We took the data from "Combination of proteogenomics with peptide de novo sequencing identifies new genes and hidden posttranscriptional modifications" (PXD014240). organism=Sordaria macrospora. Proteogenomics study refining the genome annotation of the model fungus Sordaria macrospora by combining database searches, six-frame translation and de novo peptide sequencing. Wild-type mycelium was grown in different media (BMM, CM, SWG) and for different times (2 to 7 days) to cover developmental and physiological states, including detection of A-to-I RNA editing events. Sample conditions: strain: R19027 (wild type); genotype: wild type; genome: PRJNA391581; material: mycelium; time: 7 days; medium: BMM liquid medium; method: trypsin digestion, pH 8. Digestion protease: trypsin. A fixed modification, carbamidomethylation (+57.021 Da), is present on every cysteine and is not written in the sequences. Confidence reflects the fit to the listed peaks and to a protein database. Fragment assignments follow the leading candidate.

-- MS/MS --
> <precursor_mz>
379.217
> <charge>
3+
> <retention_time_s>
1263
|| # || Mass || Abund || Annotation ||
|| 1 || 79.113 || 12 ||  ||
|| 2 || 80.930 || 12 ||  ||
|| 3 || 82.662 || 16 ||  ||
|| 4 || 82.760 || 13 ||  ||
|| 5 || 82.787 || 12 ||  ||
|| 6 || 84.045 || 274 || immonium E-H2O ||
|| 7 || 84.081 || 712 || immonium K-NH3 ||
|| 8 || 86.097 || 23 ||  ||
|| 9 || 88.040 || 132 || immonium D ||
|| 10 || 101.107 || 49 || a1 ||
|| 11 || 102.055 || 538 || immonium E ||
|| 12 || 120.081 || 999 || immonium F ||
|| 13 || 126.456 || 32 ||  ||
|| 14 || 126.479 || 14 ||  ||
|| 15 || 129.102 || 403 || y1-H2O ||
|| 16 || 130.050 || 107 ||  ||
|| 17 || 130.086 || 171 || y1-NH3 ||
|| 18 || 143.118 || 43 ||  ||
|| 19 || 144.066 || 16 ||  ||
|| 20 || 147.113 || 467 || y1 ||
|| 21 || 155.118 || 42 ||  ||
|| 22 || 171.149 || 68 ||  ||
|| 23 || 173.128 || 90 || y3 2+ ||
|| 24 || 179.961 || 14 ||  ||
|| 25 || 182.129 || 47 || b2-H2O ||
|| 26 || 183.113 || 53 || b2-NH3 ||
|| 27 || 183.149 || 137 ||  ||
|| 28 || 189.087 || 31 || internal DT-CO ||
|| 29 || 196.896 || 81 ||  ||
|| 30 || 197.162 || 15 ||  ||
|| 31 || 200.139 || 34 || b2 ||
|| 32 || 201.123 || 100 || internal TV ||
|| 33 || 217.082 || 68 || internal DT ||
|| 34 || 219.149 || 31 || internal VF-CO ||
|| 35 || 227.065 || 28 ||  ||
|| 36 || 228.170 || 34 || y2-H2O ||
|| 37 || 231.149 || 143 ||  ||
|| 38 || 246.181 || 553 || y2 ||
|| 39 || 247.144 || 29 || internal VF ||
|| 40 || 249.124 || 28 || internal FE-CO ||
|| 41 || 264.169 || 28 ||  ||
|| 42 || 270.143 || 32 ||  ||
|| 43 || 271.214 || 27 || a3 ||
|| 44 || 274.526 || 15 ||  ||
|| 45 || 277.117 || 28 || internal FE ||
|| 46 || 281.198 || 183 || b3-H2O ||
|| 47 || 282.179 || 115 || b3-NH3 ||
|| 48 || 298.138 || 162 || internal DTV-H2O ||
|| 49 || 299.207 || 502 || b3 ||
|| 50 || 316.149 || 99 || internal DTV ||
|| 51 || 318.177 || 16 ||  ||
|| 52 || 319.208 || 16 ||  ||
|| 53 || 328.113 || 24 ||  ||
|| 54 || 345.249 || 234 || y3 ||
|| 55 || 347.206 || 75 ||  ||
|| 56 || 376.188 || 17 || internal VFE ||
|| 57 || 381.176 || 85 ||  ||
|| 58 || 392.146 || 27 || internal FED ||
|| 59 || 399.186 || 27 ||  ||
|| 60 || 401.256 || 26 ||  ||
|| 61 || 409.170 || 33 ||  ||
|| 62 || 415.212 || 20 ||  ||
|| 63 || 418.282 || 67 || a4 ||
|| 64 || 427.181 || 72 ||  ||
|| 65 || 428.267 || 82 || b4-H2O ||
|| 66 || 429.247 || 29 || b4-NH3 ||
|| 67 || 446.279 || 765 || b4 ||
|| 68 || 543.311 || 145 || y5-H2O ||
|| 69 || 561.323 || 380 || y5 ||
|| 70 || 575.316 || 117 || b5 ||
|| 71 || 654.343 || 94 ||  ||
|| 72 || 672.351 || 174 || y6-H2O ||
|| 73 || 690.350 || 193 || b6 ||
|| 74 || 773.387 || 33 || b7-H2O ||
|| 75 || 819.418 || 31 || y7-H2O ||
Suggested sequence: KAVFEDTVVK
Probability: 99%
Modifications: none; Molecular formula: C52H86N12O16; Theoretical neutral mass: 1134.6285 Da; Matched intensity: 86%; Bonds covered: 8 of 9; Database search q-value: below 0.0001; Source protein: K Homology domain-containing protein (SMACR_06322, A0A8S9A2Y0); Protein's organism: Sordaria macrospora; Order not fixed by the main ion series: K1-A2